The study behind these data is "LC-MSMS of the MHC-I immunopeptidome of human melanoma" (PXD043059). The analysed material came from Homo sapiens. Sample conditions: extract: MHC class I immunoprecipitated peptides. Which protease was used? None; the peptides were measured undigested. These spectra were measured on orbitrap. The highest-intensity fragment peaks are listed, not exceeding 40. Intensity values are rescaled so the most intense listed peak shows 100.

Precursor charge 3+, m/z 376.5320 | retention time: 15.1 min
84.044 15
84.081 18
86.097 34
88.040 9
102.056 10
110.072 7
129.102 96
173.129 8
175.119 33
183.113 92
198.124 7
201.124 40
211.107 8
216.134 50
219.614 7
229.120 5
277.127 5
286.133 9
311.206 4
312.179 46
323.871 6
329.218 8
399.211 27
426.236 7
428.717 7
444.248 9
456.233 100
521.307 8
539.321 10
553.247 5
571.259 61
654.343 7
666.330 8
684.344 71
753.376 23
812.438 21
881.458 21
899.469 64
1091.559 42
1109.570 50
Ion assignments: Imm-E-H2O (84.044) | Imm-K-NH3 (84.081) | Imm-L/I (86.097) | Imm-D (88.040) | a1+ (102.056) | Imm-H (110.072) | y1+ (175.119) | SK-H2O internal (198.124) | a2+ (201.124) | b2-H2O+ (211.107) | SK internal (216.134) | y4-H2O++ (219.614) | b2+ (229.120) | y5-H2O++ (277.127) | y5++ (286.133) | SKI-H2O internal (311.206) | y2+ (312.179) | SKI internal (329.218) | y3+ (399.211) | b4-H2O+ (426.236) | b4+ (444.248) | y4+ (456.233) | b5-H2O+ (539.321) | y5-H2O+ (553.247) | y5+ (571.259) | b6-H2O+ (654.343) | y6-H2O+ (666.330) | y6+ (684.344) | y7+ (812.438) | y8-H2O+ (881.458) | y8+ (899.469)
Interpretation: EVSKIDGSHR
Assignment confidence: 0.99
Other contenders: none found
Modified residues: none | Elemental formula: C46H78N16O17 | Error: +1.0 ppm | Explained intensity: 69% | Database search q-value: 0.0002 | Protein: Low-density lipoprotein receptor-related protein 2 (LRP2, P98164) | Position in protein: 1534-1543 | Protein's organism: Homo sapiens | Precursor neutral mass: 1126.574 Da | Order not shown by the fragments: E1-V2